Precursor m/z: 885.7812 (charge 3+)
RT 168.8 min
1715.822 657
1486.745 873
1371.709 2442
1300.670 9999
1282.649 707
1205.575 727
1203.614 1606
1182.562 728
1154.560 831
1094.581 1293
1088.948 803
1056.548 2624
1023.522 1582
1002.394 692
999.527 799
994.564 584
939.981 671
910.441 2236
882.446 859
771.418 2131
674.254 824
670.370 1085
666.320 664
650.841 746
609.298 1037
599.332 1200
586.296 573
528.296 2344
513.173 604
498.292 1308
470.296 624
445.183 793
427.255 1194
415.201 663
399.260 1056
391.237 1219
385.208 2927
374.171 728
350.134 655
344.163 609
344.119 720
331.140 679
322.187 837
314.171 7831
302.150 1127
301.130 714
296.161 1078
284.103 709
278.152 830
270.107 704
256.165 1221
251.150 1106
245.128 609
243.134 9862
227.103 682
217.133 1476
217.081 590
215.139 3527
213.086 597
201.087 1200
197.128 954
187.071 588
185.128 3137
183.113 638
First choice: LEAIAISGWNNDAPFGIDTAAHLMK
Certainty: 0.99
Other possibilities: none
Modifications: none; Molecular formula: C119H183N31O36S; Theoretical neutral mass: 2654.3163 Da; Error: +2.1 ppm; Protein's organism: Chlorobaculum tepidum; Residues whose order the peaks leave open: L1-E2, I6-N11, I17-D18, M24-K25
Fragment assignments:
1715.822 657 = unassigned
1486.745 873 = y14
1371.709 2442 = y13
1300.670 9999 = y12
1282.649 707 = y12-H2O
1205.575 727 = unassigned
1203.614 1606 = y11
1182.562 728 = unassigned
1154.560 831 = unassigned
1094.581 1293 = unassigned
1088.948 803 = unassigned
1056.548 2624 = y10
1023.522 1582 = unassigned
1002.394 692 = unassigned
999.527 799 = y9
994.564 584 = unassigned
939.981 671 = unassigned
910.441 2236 = unassigned
882.446 859 = unassigned
771.418 2131 = y7
674.254 824 = unassigned
670.370 1085 = y6
666.320 664 = unassigned
650.841 746 = y12++
609.298 1037 = unassigned
599.332 1200 = y5
586.296 573 = unassigned
528.296 2344 = y4
513.173 604 = unassigned
498.292 1308 = b5
470.296 624 = a5
445.183 793 = int SGWN
427.255 1194 = b4
415.201 663 = unassigned
399.260 1056 = a4
391.237 1219 = y3
385.208 2927 = int EAIA
374.171 728 = unassigned
350.134 655 = unassigned
344.163 609 = unassigned
344.119 720 = int NND
331.140 679 = int SGW
322.187 837 = int AHL
314.171 7831 = b3
302.150 1127 = int PFG
301.130 714 = int WN
296.161 1078 = b3-H2O
284.103 709 = unassigned
278.152 830 = y2
270.107 704 = unassigned
256.165 1221 = int AIA
251.150 1106 = int HL
245.128 609 = int PF
243.134 9862 = b2
227.103 682 = unassigned
217.133 1476 = int PF-CO
217.081 590 = int DT
215.139 3527 = a2
213.086 597 = unassigned
201.087 1200 = int EA
197.128 954 = unassigned
187.071 588 = int DA
185.128 3137 = int AI
183.113 638 = unassigned

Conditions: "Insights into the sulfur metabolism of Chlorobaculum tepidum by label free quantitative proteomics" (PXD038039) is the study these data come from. Source organism: Chlorobaculum tepidum TLS. Recorded for this sample: material: whole cell lysate; time: 20 hours post incubation. The sample was digested using trypsin. Peptide fragmentation: HCD.